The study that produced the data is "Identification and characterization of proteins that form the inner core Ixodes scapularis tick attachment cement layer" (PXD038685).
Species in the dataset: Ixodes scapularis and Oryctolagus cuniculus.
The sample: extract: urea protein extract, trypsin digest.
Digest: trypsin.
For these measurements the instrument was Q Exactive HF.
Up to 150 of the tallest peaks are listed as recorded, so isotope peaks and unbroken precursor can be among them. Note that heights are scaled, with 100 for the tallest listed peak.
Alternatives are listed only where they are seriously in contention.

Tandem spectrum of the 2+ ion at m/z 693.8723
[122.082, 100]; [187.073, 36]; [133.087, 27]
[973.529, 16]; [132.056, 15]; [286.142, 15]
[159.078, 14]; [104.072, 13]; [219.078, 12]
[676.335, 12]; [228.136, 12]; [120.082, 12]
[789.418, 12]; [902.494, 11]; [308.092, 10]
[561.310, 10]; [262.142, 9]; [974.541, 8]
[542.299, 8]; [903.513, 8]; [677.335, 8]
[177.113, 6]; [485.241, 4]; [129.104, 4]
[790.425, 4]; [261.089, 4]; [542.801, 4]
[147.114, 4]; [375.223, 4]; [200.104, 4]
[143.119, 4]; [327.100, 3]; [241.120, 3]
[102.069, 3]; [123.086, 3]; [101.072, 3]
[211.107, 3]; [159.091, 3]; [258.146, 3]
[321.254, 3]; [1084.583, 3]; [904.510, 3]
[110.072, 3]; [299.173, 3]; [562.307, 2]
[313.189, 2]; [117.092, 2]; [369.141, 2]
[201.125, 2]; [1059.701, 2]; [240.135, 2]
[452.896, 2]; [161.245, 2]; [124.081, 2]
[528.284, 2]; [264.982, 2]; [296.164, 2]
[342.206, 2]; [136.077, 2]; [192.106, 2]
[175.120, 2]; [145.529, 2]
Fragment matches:
ion	m/z
y(1)	147.11
y(2)	262.14
y(3)	375.22
y(4)	561.31
y(5)	676.34
y(6)	789.42
y(7)	902.49
y(8)	973.53
b(2)	187.07
b(3)	286.14
b(5)	485.24
y(1)-H2O	129.10
y(9)-NH3	1084.58
y(9)-H2O++	542.30
a(2)	159.08
a(3)	258.15
internal-AVQ	299.17
internal-QAL	313.19
internal-LID	342.21
internal-LIDW	528.28
immonium Q	101.07
immonium W	159.09
y(9)-H2O++ iso1	542.80
y(5) iso1	677.34
y(6) iso1	790.43
Sequence: DAVQALIDWLDK (confidence 99%)
Elemental formula: C63H99N15O20
Precursor mass error: +7.9 ppm
Share of listed intensity explained: 40%
Bond coverage: 10 of 11